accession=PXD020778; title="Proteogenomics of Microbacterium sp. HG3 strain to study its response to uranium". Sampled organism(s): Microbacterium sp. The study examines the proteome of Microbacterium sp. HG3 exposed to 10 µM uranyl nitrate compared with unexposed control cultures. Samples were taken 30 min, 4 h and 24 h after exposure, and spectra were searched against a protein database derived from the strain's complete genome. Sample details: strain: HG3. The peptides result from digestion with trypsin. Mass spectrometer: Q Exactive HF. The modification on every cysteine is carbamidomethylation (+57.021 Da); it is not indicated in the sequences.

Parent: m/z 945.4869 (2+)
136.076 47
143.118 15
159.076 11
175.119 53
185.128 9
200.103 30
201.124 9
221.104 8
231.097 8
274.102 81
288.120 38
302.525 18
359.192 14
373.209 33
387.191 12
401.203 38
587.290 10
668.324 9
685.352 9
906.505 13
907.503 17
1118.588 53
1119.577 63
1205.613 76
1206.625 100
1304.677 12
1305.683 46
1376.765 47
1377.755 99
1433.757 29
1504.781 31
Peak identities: y1+ +R = 175.119, y8+ = 906.505, y10+ +PD = 1118.588, y11+ +S = 1205.613, y12+ +V = 1304.677, b2+ +TG = 159.076, b3+ +D = 274.102, b4+ +I = 387.191, b7+ +AQV = 685.352, b7-NH3+ = 668.324, a4+ = 359.192, y11+ 13C = 1206.625
Assignment: TGDIAQVSPDGFVTIVDR (prob. 0.90)
Modifications: none
Intensity explained: 43%
Precursor neutral mass: 1888.959 Da